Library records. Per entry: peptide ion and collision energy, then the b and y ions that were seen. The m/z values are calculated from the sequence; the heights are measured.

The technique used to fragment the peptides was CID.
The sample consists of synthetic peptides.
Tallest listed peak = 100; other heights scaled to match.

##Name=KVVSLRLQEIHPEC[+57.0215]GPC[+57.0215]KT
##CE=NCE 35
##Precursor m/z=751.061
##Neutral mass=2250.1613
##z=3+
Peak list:
* 228.171[2] b2
* 248.160[2] y2
* 253.126[1] y4^2
* 264.181[1] b5^2
* 327.239[3] b3
* 342.232[4] b6^2
* 408.191[2] y3
* 414.271[2] b4
* 426.173[1] y7^2
* 462.803[2] b8^2
* 474.699[8] y8^2
* 505.244[7] y4
* 527.324[11] b9^2
* 527.355[11] b5
* 543.229[10] y9^2
* 562.265[13] y5
* 583.866[9] b10^2
* 599.771[21] y10^2
* 652.396[100] b11^2
* 664.292[10] y11^2
* 683.456[15] b6
* 700.922[19] b12^2
* 722.296[36] y6
* 728.321[10] y12^2
* 765.444[19] b13^2
* 796.540[15] b7
* 845.459[18] b14^2
* 851.339[6] y7
* 873.970[20] b15^2
* 919.456[7] y15^2
* 922.496[15] b16^2
* 924.599[10] b8
* 948.391[99] y8
* 962.972[14] y16^2
* 1002.511[91] b17^2
* 1012.506[64] y17^2
* 1053.641[39] b9
* 1062.040[56] y18^2
* 1066.559[25] b18^2
* 1085.450[11] y9
* 1166.726[23] b10
* 1198.534[4] y10
* 1303.784[14] b11
* 1327.577[1] y11
* 1400.837[1] b12
* 1529.880[1] b13
* 1924.937[1] y16

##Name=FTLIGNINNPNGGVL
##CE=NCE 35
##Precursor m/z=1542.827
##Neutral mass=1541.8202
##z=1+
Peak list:
* 459.256[1] y5
* 532.313[1] b5
* 556.309[29] y6
* 646.356[2] b6
* 670.352[16] y7
* 759.440[7] b7
* 784.395[26] y8
* 873.483[11] b8
* 897.479[10] y9
* 987.526[56] b9
* 1011.522[10] y10
* 1068.543[47] y11
* 1084.579[4] b10
* 1181.627[36] y12
* 1198.621[16] b11
* 1255.643[15] b12
* 1294.711[27] y13
* 1312.664[18] b13
* 1395.759[8] y14
* 1411.733[100] b14

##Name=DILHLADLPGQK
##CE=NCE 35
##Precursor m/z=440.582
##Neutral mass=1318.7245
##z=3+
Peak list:
* 138.089[1] y2^2
* 147.113[1] y1
* 215.126[9] y4^2
* 229.118[11] b2
* 240.134[1] b4^2
* 271.668[1] y5^2
* 275.171[1] y2
* 296.676[1] b5^2
* 329.182[1] y6^2
* 332.193[6] y3
* 332.195[6] b6^2
* 342.202[1] b3
* 364.701[1] y7^2
* 389.708[2] b7^2
* 421.243[1] y8^2
* 429.246[23] y4
* 446.250[1] b8^2
* 479.261[1] b4
* 489.772[2] y9^2
* 494.777[1] b9^2
* 523.287[1] b10^2
* 542.330[1] y5
* 546.314[100] y10^2
* 587.317[1] b11^2
* 592.345[1] b5
* 602.856[1] y11^2
* 657.357[4] y6
* 663.382[1] b6
* 728.394[1] y7
* 778.409[6] b7
* 841.478[1] y8
* 891.493[3] b8

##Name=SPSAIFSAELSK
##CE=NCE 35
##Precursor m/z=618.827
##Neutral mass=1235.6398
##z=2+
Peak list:
* 185.092[3] b2
* 234.145[3] y2
* 272.124[8] b3
* 343.161[16] b4
* 347.229[5] y3
* 391.208[1] y7^2
* 447.750[3] y8^2
* 456.245[27] b5
* 476.271[6] y4
* 483.269[1] y9^2
* 526.785[3] y10^2
* 547.309[13] y5
* 575.311[23] y11^2
* 603.314[10] b6
* 634.341[30] y6
* 690.346[3] b7
* 761.383[3] b8
* 781.409[100] y7
* 890.425[4] b9
* 894.493[65] y8
* 965.530[12] y9
* 1003.509[4] b10
* 1052.562[15] y10
* 1090.542[2] b11
* 1149.615[1] y11

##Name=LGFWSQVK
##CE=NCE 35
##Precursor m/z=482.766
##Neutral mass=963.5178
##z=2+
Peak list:
* 147.113[3] y1
* 171.113[10] b2
* 246.181[5] y2
* 318.181[18] b3
* 324.179[1] y5^2
* 374.240[6] y3
* 397.713[100] y6^2
* 426.224[2] y7^2
* 461.272[53] y4
* 504.261[12] b4
* 591.293[2] b5
* 647.351[86] y5
* 719.351[4] b6
* 794.420[48] y6
* 818.420[12] b7
* 851.441[41] y7

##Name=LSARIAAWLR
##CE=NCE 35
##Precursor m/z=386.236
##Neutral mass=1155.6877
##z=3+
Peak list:
* 175.119[3] y1
* 201.123[5] b2
* 214.634[1] b4^2
* 237.645[2] y3^2
* 271.176[1] b5^2
* 272.160[1] b3
* 273.163[2] y4^2
* 288.203[4] y2
* 306.695[4] b6^2
* 308.682[1] y5^2
* 342.214[3] b7^2
* 365.224[1] y6^2
* 428.262[1] b4
* 435.253[2] b8^2
* 443.275[3] y7^2
* 474.282[8] y3
* 478.793[38] y8^2
* 491.795[1] b9^2
* 522.309[100] y9^2
* 541.346[1] b5
* 545.319[9] y4
* 612.383[2] b6
* 616.357[1] y5
* 683.420[2] b7
* 729.441[1] y6
* 869.499[1] b8

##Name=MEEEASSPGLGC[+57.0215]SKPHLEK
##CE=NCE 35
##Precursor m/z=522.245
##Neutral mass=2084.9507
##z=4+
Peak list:
* 195.123[1] y3^2
* 208.455[1] y5^3
* 251.154[1] y6^3
* 261.090[4] b2
* 276.155[1] y2
* 312.179[1] y5^2
* 333.508[1] y8^3
* 389.239[1] y3
* 390.133[2] b3
* 390.210[2] y10^3
* 409.217[1] y11^3
* 419.743[1] y7^2
* 441.568[100] y12^3
* 470.578[17] y13^3
* 499.589[3] y14^3
* 499.758[3] y8^2
* 519.176[1] b4
* 526.298[1] y4
* 528.269[4] y9^2
* 566.282[1] y16^3
* 566.580[1] b16^3
* 584.811[3] y10^2
* 590.213[3] b5
* 613.322[7] y11^2
* 623.351[1] y5
* 647.289[1] b18^3
* 652.311[6] y18^3
* 661.848[64] y12^2
* 677.245[3] b6
* 705.364[7] y13^2
* 732.311[1] b14^2
* 748.880[4] y14^2
* 764.277[5] b7
* 784.398[1] y15^2
* 838.478[1] y7
* 848.920[1] y16^2
* 849.367[1] b16^2
* 861.329[1] b8
* 913.441[1] y17^2
* 918.351[1] b9
* 998.509[1] y8
* 1031.435[1] b10
* 1055.530[1] y9
* 1088.456[1] b11

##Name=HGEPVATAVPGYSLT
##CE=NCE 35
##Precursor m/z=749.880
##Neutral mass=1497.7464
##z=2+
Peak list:
* 233.150[1] y2
* 320.182[1] y3
* 324.130[1] b3
* 346.672[1] b7^2
* 421.183[1] b4
* 431.725[1] b9^2
* 480.251[1] b10^2
* 483.245[1] y4
* 508.762[1] b11^2
* 520.251[2] b5
* 540.266[1] y5
* 590.293[3] b12^2
* 591.289[2] b6
* 633.809[2] b13^2
* 637.319[89] y6
* 690.351[4] b14^2
* 692.336[2] b7
* 736.388[6] y7
* 763.373[5] b8
* 807.425[1] y8
* 862.442[100] b9
* 908.472[2] y9
* 959.495[1] b10
* 979.509[2] y10
* 1016.516[1] b11
* 1175.631[1] y12
* 1179.579[6] b12
* 1266.611[1] b13
* 1379.695[1] b14

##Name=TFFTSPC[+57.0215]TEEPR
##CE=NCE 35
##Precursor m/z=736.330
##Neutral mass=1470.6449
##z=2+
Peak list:
* 249.123[12] b2
* 272.172[9] y2
* 396.171[10] y6^2
* 396.192[10] b3
* 401.214[10] y3
* 444.698[7] y7^2
* 488.214[7] y8^2
* 497.239[10] b4
* 530.257[16] y4
* 538.737[4] y9^2
* 584.271[19] b5
* 612.272[64] y10^2
* 631.305[8] y5
* 681.324[3] b6
* 685.806[8] y11^2
* 791.335[2] y6
* 841.355[1] b7
* 888.388[100] y7
* 942.403[2] b8
* 975.420[37] y8
* 1071.445[7] b9
* 1076.468[33] y9
* 1200.488[17] b10
* 1223.536[18] y10
* 1297.541[3] b11